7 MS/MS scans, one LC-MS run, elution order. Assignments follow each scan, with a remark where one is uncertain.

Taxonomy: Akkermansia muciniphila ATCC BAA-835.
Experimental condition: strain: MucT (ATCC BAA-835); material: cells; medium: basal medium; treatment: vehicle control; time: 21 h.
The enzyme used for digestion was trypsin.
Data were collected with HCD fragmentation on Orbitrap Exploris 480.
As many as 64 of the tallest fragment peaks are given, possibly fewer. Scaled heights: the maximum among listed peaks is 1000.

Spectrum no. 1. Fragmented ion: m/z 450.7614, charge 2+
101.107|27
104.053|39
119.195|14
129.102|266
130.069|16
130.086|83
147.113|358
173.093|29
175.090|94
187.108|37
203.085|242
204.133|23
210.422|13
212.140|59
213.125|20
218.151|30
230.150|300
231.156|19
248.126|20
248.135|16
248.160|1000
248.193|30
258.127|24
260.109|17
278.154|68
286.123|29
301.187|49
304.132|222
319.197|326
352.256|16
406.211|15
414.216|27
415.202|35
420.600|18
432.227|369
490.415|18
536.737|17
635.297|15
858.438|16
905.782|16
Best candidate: no peptide assigned
Observed mass: 899.508 Da

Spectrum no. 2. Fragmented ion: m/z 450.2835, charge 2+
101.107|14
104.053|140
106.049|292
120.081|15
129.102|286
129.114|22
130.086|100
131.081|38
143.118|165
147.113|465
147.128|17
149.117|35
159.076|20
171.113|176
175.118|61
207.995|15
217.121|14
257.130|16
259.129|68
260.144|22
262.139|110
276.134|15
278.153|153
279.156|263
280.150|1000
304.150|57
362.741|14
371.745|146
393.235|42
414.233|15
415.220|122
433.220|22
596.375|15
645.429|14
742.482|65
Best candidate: unassigned
Observed mass: 898.552 Da

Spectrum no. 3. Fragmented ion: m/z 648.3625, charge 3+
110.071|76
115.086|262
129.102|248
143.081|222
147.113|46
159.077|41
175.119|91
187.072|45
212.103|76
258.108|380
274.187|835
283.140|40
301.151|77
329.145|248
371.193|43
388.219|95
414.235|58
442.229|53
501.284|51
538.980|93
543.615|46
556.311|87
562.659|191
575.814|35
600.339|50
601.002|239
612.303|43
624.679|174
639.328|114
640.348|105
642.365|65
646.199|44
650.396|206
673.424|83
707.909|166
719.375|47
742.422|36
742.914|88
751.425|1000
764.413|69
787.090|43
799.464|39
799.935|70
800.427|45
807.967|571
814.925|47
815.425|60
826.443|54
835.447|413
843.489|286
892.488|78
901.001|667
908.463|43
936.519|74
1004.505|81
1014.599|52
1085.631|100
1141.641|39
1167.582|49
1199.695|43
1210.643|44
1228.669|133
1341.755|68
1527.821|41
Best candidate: no confident match
Observed mass: 1942.066 Da

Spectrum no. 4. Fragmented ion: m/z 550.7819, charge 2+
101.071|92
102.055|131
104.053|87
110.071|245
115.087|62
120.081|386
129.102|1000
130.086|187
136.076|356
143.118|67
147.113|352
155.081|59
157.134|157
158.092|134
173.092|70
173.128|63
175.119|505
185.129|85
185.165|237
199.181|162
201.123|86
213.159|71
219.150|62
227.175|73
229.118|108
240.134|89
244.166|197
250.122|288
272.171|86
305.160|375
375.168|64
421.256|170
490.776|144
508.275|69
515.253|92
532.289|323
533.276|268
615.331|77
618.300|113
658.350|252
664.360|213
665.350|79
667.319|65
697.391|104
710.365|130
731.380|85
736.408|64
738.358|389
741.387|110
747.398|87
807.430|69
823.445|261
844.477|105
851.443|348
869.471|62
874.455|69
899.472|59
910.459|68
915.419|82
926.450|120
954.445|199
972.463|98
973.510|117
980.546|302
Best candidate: FERFSALCK
How sure: moderate
Runners-up: n/a
Observed mass: 1099.549 Da
What each peak is: [(147.113, "y1"), (250.122, "y2"), (667.319, "b5"), (738.358, "b6"), (851.443, "b7"), (954.445, "b8"), (129.102, "y1-H2O"), (130.086, "y1-NH3"), (710.365, "a6"), (823.445, "a7"), (926.450, "a8"), (375.168, "int. SALC"), (102.055, "imm(E)"), (120.081, "imm(F)")]

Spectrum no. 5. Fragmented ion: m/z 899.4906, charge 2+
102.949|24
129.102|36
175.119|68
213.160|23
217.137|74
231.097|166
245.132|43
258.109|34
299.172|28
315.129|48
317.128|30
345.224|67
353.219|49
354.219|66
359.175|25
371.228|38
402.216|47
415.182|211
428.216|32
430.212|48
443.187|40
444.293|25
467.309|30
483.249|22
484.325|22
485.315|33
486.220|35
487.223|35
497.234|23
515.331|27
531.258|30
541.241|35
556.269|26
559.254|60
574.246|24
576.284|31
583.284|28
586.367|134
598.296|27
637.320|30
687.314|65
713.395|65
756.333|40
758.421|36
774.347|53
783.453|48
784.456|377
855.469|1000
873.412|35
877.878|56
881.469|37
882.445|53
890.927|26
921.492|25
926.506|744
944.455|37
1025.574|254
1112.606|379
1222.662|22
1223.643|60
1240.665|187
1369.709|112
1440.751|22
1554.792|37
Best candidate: not identified
Observed mass: 1796.967 Da

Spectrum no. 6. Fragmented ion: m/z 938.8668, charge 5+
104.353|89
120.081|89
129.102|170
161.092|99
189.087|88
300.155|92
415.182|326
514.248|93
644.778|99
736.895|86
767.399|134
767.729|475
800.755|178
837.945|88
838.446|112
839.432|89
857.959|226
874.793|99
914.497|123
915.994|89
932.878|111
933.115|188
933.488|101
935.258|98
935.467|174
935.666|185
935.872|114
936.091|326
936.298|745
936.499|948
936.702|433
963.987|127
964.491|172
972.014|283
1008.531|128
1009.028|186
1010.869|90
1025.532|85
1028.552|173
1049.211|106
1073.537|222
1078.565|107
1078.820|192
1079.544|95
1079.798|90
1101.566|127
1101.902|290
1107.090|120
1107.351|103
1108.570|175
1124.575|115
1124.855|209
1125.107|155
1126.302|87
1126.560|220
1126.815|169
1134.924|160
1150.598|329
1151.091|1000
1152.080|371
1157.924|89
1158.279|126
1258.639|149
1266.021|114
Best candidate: no peptide assigned
Observed mass: 4689.298 Da

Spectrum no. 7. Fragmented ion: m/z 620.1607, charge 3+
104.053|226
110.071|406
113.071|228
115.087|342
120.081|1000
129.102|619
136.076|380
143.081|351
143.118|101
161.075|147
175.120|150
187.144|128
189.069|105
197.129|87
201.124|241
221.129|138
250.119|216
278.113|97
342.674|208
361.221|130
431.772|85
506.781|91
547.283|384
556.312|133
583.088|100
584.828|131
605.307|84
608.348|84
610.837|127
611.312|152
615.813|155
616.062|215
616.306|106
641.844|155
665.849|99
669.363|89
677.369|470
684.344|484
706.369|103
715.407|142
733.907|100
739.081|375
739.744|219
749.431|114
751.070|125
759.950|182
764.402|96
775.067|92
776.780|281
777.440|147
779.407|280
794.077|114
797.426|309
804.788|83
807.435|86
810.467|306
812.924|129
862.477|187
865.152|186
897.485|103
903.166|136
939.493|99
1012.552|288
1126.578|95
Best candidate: no confident match
Observed mass: 1857.460 Da